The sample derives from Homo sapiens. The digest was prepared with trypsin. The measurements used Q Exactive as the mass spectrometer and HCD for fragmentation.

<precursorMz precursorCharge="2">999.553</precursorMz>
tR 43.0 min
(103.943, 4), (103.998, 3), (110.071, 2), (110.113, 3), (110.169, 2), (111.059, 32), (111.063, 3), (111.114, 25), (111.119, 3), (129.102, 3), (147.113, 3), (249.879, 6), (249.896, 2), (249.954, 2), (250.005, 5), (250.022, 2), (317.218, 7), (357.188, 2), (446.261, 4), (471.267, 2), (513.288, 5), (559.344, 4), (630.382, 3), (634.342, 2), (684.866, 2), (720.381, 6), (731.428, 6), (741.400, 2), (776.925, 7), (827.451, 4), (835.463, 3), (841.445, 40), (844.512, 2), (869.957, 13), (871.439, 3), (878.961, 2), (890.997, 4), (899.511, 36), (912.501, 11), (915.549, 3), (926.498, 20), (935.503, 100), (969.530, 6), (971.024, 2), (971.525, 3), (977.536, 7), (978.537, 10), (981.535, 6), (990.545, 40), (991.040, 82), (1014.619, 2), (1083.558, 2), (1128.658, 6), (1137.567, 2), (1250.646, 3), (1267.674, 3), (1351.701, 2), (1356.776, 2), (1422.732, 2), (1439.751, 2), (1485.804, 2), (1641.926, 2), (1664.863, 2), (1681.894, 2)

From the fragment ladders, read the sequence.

The 2+ precursor ion, m/z 999.553, has neutral mass 1997.091 Da.

y ladder (C-terminus first), start = water + proton (19.018):
y1 147.113: +128.095 = K
y3 317.218: +170.105 = a mass that would fit A + V, or G + L/I
y4 446.261: +129.043 = E
y5 559.344: +113.083 = L/I
y6 630.382: +71.038 = A
y7 731.428: +101.046 = T
y8 844.512: +113.084 = L/I
y9 915.549: +71.037 = A
y10 1014.619: +99.070 = V
y11 1128.658: +114.039 = N
y13 1356.776: +228.118 = a mass that would fit D + L/I, or E + V
y14 1485.804: +129.028 = E
MH+ minus the last y ion: 512.29 = a gap, left open

With a proton (1.007) as the starting point, the b ladder from the N-terminus reads:
b? 357.188: +356.181 = a gap, left open
b? 513.288: +156.100 = R
b? 741.400: +228.112 = a mass that would fit D + L/I, or E + V, or M + P
b? 1083.558: +342.158 = a gap, left open
b? 1267.674: +184.116 = a mass that would fit A + L/I
b? 1439.751: +172.077 = a mass that would fit A + T
b? 1681.894: +242.143 = a mass that would fit E + L/I, or K + N
Taking water and the last b ion from MH+ leaves 298.19 = a gap, left open

b 741.400 plus y 1356.776 differs from the neutral mass plus two protons by 99.07 = V
b 741.400 plus y 1128.658 differs from the neutral mass plus two protons by 129.05 = E

Sequence with mass gaps: (356.181 Da)REVENVALTALE(170.105 Da)K. L stands for leucine or isoleucine, which have the same mass.

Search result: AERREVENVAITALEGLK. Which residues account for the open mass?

The gap of 356.181 is AER, calculated 356.181.
The gap of 170.105 is GL, calculated 170.106.
Whole peptide: calculated 1997.091 Da, measured 1997.091.

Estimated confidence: very high, 99%
Ions assigned:
parent-NH3²⁺ 991.040
parent-H2O²⁺ 990.545
b15²⁺ 841.445
y16²⁺ 899.511
b17²⁺ 926.498
b16²⁺ 869.957
y3 317.218
b14²⁺ 776.925
y7 731.428
y11 1128.658
b13²⁺ 720.381
b4 513.288
y4 446.261
y5 559.344
y16-NH3²⁺ 890.997
y6 630.382
y1-H2O 129.102
y9 915.549
b11 1267.674
b11-NH3 1250.646
y1 147.113
y15 1641.926
y13 1356.776
b12²⁺ 684.866
b6 741.400
b3 357.188
y14 1485.804
y8 844.512
b9 1083.558
b15-NH3 1664.863
b11²⁺ 634.342
b10-NH3 1137.567
b13 1439.751
b15 1681.894
b13-NH3 1422.732
b12-NH3 1351.701
y10 1014.619